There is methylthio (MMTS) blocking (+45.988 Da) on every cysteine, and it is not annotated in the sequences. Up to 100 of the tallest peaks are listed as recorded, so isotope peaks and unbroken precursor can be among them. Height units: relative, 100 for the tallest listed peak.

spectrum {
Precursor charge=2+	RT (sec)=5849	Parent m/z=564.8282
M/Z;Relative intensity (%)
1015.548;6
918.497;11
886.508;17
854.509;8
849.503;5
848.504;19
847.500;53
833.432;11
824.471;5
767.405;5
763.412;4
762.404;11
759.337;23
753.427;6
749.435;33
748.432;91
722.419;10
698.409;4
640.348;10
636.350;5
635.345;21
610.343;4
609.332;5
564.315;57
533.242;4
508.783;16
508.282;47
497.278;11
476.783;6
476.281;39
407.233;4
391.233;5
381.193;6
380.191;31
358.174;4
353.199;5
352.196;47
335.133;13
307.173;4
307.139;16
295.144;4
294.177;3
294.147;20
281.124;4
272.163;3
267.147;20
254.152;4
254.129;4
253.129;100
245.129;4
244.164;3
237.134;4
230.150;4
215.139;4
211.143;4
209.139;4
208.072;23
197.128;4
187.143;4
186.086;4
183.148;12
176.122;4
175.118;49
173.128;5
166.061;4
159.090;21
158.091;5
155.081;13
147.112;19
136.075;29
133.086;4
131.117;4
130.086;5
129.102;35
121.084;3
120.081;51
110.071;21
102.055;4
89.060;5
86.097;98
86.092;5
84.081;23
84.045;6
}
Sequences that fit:
1) IPGVNQLIM(+15.99)K | confident
Error: +4.1 ppm; From protein: Golgi SNAP receptor complex member 1 (GOS1, P38736); Residues: 187-196; Taxon: Saccharomyces cerevisiae; Observed mass: 1127.642 Da; Residues whose order the peaks leave open: G3-V4, N5-Q6
Annotation:
147.112 y1
294.147 y2
407.233 y3
762.404 y6
918.497 y8
1015.548 y9
508.282 y9 2+
211.143 b2
609.332 b6
722.419 b7
129.102 y1-H2O
130.086 y1-NH3
230.150 y2-CH4SO
854.509 y8-CH4SO
476.281 y9-CH4SO 2+
183.148 a2
84.045 immonium Q-NH3
84.081 immonium K-NH3
86.097 immonium L/I
476.783 y9-CH4SO 2+ isotope
508.783 y9 2+ isotope
763.412 y6 isotope

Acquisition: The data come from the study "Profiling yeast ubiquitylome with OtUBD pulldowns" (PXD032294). The sample is from Saccharomyces cerevisiae. Sample conditions: material: whole cell lysate, affinity pulldown eluate; medium: YPD; time: mid-exponential phase. Proteins were proteolysed with trypsin. Spectra from Q Exactive.